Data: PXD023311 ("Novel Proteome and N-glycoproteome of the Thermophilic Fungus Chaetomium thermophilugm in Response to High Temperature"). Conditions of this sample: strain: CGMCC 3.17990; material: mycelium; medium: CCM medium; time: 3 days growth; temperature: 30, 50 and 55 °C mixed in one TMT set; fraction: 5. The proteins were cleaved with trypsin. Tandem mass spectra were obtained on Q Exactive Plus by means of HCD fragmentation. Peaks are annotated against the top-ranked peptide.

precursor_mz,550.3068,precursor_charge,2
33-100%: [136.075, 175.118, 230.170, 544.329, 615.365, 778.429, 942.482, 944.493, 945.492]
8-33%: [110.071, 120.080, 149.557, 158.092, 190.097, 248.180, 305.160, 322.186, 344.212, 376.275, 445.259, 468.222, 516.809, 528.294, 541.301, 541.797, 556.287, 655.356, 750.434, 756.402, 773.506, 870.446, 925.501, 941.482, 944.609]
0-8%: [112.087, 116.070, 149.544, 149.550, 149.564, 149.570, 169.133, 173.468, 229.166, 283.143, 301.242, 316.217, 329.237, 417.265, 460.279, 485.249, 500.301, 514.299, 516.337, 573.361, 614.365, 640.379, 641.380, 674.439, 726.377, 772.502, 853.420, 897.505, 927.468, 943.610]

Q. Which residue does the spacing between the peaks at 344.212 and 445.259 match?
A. Observed difference: 101.047. Matching residue: threonine (T). Residue mass: 101.048.

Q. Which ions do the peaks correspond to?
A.
- imm(R-NH3), 112.09
- imm(F), 120.08
- imm(Y), 136.08
- y1-NH3, 158.09
- y1, 175.12
- tag ion, 230.17
- y2-NH3, 305.16
- a1, 316.22
- y2, 322.19
- b1, 344.21
- a2, 417.27
- b2, 445.26
- y3-NH3, 468.22
- y3, 485.25
- a3, 516.34
- precursor-H2O++, 541.30
- precursor-NH3++, 541.80
- b3, 544.33
- y4, 556.29
- b4, 615.37
- y5, 655.36
- a5, 750.43
- y6, 756.40
- b5, 778.43
- a6, 897.51
- b6, 925.50

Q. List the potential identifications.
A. [TMT6plex]-NTVAYFR
Estimated probability: 0.99
Competing matches: none close

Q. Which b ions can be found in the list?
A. b1, b2, b3, b4, b5 and b6.